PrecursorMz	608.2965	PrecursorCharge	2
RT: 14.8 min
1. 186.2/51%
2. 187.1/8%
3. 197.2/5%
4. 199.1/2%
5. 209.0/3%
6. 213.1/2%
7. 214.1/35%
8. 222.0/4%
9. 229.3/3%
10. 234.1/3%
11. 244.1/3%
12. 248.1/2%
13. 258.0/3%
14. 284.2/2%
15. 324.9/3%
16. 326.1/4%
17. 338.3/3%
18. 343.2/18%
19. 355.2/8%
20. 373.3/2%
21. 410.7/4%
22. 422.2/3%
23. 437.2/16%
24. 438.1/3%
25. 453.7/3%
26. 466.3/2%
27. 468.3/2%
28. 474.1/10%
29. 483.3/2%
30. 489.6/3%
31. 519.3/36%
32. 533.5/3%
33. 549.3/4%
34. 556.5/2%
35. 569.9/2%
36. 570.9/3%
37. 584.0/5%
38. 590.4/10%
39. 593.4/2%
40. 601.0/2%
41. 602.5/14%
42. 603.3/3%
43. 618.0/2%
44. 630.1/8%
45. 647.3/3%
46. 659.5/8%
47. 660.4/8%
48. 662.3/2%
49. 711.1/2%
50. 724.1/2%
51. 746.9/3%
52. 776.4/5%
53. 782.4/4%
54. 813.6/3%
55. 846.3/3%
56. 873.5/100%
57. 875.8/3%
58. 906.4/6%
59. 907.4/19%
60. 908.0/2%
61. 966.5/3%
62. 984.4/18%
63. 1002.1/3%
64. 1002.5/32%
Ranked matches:
1) NVEPEQPSTSK	0.99
PTMs: none; Theoretical neutral mass: 1214.5779 Da; Precursor error: +0.5 ppm; Bonds covered: 5 of 10; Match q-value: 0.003; From protein: Cell death regulator Aven (Aven, Q9D9K3); Organism: Mus musculus; Stretches of unproven order: N1-V2, P4-E5, P7-T9, S10-K11
Labelled peaks:
* 873.5 = y8
* 186.2 = a2
* 519.3 = y5
* 214.1 = b2
* 1002.5 = y9
* 984.4 = y9-H2O
* 343.2 = b3
* 437.2 = y8^2+
* 197.2 = b2-NH3
* 326.1 = b3-NH3
* 647.3 = y6
* 234.1 = y2

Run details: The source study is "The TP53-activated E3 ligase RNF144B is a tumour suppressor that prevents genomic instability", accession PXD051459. Source organism: Mus musculus. The study asks which proteins the TP53 target E3 ubiquitin ligase RNF144B controls during suppression of transformation. Oncogene-expressing (E1A and HRas G12V) mouse embryonic fibroblasts carrying a control shRNA against Renilla luciferase or an shRNA against Rnf144b were compared by label-free steady-state proteomics in three biological replicates each. Experimental condition: material: oncogene-expressing (E1A, HRas G12V) mouse embryonic fibroblasts; genotype: Rnf144b knockdown (shRNA); medium: DMEM with 10% FBS. The proteins were cleaved with trypsin. Instrument: Orbitrap Eclipse, HCD. Fragment masses are of low resolution, good to about 0.5 m/z.